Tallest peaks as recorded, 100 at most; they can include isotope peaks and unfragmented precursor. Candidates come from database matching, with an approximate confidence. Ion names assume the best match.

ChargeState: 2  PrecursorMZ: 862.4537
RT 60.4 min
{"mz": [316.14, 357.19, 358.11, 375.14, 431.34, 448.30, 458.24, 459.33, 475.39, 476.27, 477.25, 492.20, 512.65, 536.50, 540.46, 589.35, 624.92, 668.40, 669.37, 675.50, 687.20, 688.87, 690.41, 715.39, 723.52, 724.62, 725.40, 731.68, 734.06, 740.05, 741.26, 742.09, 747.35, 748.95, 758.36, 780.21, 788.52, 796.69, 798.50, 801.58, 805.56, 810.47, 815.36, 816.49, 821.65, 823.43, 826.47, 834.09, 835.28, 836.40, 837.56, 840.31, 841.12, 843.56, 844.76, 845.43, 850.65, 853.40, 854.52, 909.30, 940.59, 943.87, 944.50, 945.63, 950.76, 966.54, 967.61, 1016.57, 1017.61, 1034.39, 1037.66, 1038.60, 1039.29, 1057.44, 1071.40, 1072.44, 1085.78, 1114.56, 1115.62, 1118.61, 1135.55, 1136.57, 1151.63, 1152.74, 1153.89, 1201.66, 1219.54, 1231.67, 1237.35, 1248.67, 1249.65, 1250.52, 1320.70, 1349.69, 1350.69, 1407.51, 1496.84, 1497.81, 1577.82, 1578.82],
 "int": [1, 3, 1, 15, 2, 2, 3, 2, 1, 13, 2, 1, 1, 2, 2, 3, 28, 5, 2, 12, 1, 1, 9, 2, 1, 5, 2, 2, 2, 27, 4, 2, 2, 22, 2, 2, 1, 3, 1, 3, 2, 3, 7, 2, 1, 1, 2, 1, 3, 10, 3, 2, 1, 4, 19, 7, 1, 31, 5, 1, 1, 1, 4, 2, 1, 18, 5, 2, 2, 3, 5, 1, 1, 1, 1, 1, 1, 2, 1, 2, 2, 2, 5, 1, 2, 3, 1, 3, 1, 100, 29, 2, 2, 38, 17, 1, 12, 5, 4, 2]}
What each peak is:
y6: 589.35
y7 +T: 690.41
y9 +IY: 966.54
y10 +A: 1037.66
y11 +N: 1151.63
y12 +P: 1248.67
y12++: 624.92
y13 +T: 1349.69
y13++: 675.50
y14 +F: 1496.84
y14++: 748.95
y15++ +L: 805.56
b3 +NLF: 375.14
b4 +T: 476.27
b7 +PNA: 758.36
b10 +IYT: 1135.55
b11 +N: 1249.65
b15: 1577.82
y8-NH3: 836.40
y14-H2O++: 740.05
b3-H2O: 357.19
b9-H2O: 1016.57
a8: 843.56
b4 M+1: 477.25
y8-NH3 M+1: 837.56
y9 M+1: 967.61
y10 M+1: 1038.60
y11 M+1: 1152.74
b11 M+1: 1250.52
y13 M+1: 1350.69
y14 M+1: 1497.81
b15 M+1: 1578.82
Best candidate: NLFTPNAIYTNASGLK
Estimated confidence: almost certain, 99%
Next best: none
Modified residues: none; Theoretical neutral mass: 1722.8941 Da; Precursor mass error: -0.7 ppm; Explained intensity: 68%; Backbone bonds with an ion: 11 of 15; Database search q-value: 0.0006; Organism: Butyrivibrio fibrisolvens; Observed mass: 1722.893 Da; Residues whose order the peaks leave open: I8-Y9, A12-L15

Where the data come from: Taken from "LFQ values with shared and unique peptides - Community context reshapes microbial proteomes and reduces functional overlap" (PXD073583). Experimental condition: medium: YCFA medium. Proteins were subjected to digestion with trypsin. Fragmentation type: CID. MS2 resolution: low (0.5 m/z tolerance).